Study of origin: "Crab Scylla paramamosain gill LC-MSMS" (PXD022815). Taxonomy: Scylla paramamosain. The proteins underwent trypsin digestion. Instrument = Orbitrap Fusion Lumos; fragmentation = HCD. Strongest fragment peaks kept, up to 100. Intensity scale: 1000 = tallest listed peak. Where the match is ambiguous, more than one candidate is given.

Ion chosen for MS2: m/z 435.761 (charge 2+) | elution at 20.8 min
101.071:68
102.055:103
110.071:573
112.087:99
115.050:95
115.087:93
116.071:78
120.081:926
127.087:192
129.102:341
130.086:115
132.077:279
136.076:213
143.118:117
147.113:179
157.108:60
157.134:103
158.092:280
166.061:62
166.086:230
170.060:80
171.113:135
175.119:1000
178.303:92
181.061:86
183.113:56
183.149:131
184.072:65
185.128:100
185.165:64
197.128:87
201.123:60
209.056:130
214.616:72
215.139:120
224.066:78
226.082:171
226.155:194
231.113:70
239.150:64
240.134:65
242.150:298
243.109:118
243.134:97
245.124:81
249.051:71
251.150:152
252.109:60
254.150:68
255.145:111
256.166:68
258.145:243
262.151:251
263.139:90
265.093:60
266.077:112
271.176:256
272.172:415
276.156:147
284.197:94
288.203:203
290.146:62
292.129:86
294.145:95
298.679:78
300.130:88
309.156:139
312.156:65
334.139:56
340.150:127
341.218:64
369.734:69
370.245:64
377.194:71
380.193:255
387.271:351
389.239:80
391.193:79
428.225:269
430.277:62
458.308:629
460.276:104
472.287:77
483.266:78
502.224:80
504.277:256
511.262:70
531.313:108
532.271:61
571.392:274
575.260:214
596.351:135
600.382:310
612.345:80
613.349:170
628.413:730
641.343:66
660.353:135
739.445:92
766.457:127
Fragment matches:
| m/z | ion |
|---|---|
| 175.119 | y1 |
| 288.203 | y2 |
| 387.271 | y3 |
| 458.308 | y4 |
| 571.392 | y5 |
| 628.413 | y6 |
| 243.109 | b2 |
| 300.130 | b3 |
| 157.108 | y1-H2O |
| 158.092 | y1-NH3 |
| 271.176 | y2-NH3 |
| 370.245 | y3-NH3 |
| 739.445 | y7-NH3 |
| 226.082 | b2-NH3 |
| 242.150 | int GLA |
| 284.197 | int LAV |
| 341.218 | int GLAV |
| 101.071 | immonium Q |
| 112.087 | immonium R-NH3 |
Peptide call: NQGLAVLR [very strong, 99%]
Mods: none | Molecular formula: C37H67N13O11 | Theoretical neutral mass: 869.5083 Da | Explained intensity: 31% | Organism: Scylla paramamosain | Peptide ends: one end was not made by the enzyme | Order taken from the database: N1-Q2